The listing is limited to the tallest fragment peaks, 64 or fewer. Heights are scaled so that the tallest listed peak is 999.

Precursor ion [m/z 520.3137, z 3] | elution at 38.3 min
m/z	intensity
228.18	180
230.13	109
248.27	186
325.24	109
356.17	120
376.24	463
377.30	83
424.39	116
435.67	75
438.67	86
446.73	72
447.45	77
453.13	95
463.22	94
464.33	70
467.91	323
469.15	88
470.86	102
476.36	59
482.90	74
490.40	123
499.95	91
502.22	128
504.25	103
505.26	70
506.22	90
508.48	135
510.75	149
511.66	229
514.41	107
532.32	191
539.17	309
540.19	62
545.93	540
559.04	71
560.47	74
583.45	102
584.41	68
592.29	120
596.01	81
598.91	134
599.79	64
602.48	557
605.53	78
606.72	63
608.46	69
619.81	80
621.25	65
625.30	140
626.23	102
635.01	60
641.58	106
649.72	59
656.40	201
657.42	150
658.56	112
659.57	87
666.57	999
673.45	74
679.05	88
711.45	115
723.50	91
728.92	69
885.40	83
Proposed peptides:
1. LNQIRPGLQYK[+229.1629]: 0.99
PTMs: a TMT 6/10/11-plex tag on K11 | Elemental formula: C68[13C]4H120N19[15N]O18 | Monoisotopic mass: 1557.9194 Da | Intensity explained: 49% | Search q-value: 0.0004 | Protein: Spermatid perinuclear RNA-binding protein (STRBP, Q96SI9) | Residues: 395-405 | Precursor neutral mass: 1557.919 Da | Order taken from the database: P6-L8
Peak assignments: 666.57: y9^2, 602.48: y8^2, 545.93: y7^2, 376.24: y1, 467.91: y6^2, 539.17: y2, 228.18: b2, 510.75: b9^2, 625.30: b5, 592.29: b10^2, 356.17: b3, 514.41: p-H2O^3, 583.45: b10-H2O^2, 723.50: y10^2, 377.30: y1 M+1, 446.73: b8^2, 540.19: y2 M+1

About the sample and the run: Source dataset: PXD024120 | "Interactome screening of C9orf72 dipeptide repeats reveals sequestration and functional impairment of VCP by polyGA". Source species: Homo sapiens. Experimental condition: strain: HEK293T; material: cells; extract: streptavidin pull-down of biotinylated proteins; mixed conditions: BioID2 alone, BioID2-polyGP, -polyGA, -polyPA, -polyGR, -polyPR, pools. For digestion, trypsin was used. Spectra were recorded on Orbitrap Fusion Lumos using CID fragmentation. MS2 resolution: low (0.5 m/z tolerance).